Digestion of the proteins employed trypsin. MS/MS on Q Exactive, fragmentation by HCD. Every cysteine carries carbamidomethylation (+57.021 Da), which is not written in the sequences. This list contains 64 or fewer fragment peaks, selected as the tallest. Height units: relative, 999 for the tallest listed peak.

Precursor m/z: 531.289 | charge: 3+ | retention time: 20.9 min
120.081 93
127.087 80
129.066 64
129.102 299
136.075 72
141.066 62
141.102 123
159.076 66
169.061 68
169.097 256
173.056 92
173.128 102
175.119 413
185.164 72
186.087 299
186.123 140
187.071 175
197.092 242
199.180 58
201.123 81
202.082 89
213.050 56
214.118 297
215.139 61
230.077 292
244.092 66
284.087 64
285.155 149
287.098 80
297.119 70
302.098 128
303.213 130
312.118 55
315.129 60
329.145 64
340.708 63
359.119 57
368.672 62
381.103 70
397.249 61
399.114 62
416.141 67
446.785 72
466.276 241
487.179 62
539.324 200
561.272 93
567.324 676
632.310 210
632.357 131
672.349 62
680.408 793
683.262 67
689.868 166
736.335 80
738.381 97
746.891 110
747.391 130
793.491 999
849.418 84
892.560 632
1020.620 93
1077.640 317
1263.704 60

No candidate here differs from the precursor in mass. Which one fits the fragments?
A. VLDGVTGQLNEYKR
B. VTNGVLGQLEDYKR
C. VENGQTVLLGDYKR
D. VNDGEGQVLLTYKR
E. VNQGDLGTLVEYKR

Choice D, VNDGEGQVLLTYKR. The matched b and y ions number 4 for A, 5 for B, 4 for C, 19 for D and 6 for E.

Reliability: 99%
Identified fragments: y6 (793.491), y5 (680.408), y4 (567.324), y7 (892.560), y1 (175.119), y9 (1077.640), int GQ (186.087), b2 (214.118), int ND (230.077), b2-NH3 (197.092), y3 (466.276), y9 2+ (539.324), int GE (187.071), y12 2+ (689.868), int GQV (285.155), a2 (186.123), y11 2+ (632.357), y13 2+ isotope (747.391), y2 (303.213), int DGE (302.098), y13 2+ (746.891), y13-NH3 2+ (738.381), y8 (1020.620), int DG (173.056), int ND-CO (202.082), int NDG (287.098), imm(Y) (136.075), y7 2+ (446.785), int EGQ-H2O (297.119), int GE-H2O (169.061), int NDGE (416.141), b7-NH3 (683.262), int GE-CO (159.076), int GEG (244.092), int DGE-H2O (284.087), b3 (329.145), y5 2+ (340.708), y6 2+ (397.249), int LT (215.139), y11 (1263.704), int EGQ (315.129), int DGEG (359.119), b3-NH3 (312.118)